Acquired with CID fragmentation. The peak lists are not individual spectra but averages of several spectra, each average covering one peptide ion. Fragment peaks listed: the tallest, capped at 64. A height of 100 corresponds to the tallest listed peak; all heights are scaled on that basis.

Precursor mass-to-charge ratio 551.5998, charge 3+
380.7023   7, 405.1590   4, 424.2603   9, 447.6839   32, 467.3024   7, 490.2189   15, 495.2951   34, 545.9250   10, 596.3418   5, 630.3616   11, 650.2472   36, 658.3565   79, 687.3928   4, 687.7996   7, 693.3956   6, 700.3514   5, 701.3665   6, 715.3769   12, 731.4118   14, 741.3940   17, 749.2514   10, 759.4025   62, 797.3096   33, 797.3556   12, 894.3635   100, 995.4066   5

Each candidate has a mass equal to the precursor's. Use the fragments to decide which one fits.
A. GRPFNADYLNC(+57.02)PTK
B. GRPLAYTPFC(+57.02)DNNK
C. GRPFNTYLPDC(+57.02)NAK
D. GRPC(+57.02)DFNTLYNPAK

Candidate B. Matches (b and y ions) = 0 for A, 10 for B, 0 for C and 0 for D.

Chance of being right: 0.99
Ion assignments: 490.2189 y4+ | 650.2472 y5+ +C(+57.02) | 797.3096 y6+ +F | 894.3635 y7+ +P | 447.6839 y7++ | 995.4066 y8+ +T | 424.2603 b4+ | 495.2951 b5+ +A | 658.3565 b6+ +Y | 759.4025 b7+ +T | 741.3940 b7-H2O+ | 687.7996 b12-H2O++ | 467.3024 a5+ | 630.3616 a6+ | 731.4118 a7+ | 405.1590 internal PFC(+57.02)